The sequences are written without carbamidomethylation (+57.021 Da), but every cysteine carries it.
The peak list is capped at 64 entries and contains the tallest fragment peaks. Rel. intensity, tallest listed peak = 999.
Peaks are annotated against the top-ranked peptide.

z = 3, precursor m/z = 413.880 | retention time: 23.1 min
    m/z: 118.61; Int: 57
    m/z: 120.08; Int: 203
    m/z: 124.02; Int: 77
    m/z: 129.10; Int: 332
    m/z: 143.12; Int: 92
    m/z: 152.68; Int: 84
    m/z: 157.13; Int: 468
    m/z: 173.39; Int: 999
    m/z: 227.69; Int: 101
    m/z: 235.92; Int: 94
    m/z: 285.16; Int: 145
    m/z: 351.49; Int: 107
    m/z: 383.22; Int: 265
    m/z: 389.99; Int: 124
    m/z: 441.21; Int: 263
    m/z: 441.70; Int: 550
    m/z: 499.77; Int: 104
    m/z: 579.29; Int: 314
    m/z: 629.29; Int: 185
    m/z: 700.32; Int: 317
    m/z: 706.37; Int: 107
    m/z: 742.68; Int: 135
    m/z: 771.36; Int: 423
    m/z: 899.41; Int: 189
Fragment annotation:
383.22	y3
629.29	y5
700.32	y6
771.36	y7
899.41	y8
441.21	y8-H2O++
441.70	y8-NH3++
157.13	a2
285.16	internal GVQ
Candidate: ALGVQAAMDHAR (90%)
Elemental formula: C51H86N18O16S
Theoretical neutral mass: 1238.6190 Da
Bond coverage: 5 of 11
Species: Ferrimicrobium acidiphilum
Precursor neutral mass: 1238.618 Da
Stretches of unproven order: A1-V4, M8-D9, H10-R12

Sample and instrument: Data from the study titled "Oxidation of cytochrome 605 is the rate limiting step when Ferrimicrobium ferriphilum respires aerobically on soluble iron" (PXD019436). Organism of origin: Ferrimicrobium acidiphilum DSM 19497. Recorded for this sample: run type: fraction series; strain: DSM 19497; material: cells; fraction: basic reverse phase fraction 08. Digestion protease: trypsin. MS/MS on Orbitrap Fusion, fragmentation by HCD.